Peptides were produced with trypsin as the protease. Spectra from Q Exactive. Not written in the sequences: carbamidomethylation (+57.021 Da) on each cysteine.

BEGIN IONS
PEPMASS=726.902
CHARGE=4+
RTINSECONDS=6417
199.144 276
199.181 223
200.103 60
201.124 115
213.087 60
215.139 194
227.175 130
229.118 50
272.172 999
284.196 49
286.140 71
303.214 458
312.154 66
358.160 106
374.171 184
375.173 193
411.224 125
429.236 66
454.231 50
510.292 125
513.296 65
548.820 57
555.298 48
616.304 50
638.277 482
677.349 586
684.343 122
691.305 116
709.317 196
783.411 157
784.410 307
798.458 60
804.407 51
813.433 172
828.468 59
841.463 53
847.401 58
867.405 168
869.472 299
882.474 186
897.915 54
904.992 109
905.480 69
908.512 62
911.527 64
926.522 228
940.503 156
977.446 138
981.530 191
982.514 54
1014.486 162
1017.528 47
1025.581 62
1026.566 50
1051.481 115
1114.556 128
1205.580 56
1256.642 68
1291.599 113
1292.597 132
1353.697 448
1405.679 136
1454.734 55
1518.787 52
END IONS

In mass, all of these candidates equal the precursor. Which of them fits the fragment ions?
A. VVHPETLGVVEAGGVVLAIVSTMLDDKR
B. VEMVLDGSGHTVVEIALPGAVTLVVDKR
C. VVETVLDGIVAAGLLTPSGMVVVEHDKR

C = VVETVLDGIVAAGLLTPSGMVVVEHDKR.

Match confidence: very high
Matched peaks: y12^2 677.349; y2 303.214; y12 1353.697; y14^2 784.410; y16^2 869.472; b2 199.144; b9 926.522; int LL-CO 199.181; int LT 215.139; y8 981.530; y7 882.474; b8 813.433; y6 783.411; y18^2 940.503; int LL 227.175; b4-H2O 411.224; b5-H2O 510.292; y5 684.343; int TV 201.124; y17^2 904.992; int LDG 286.140; y11 1256.642; b4 429.236; b10 1025.581; b9-H2O 908.512; int AAG 200.103; y13 1454.734; int VE 229.118; int IVA 284.196; y4 555.298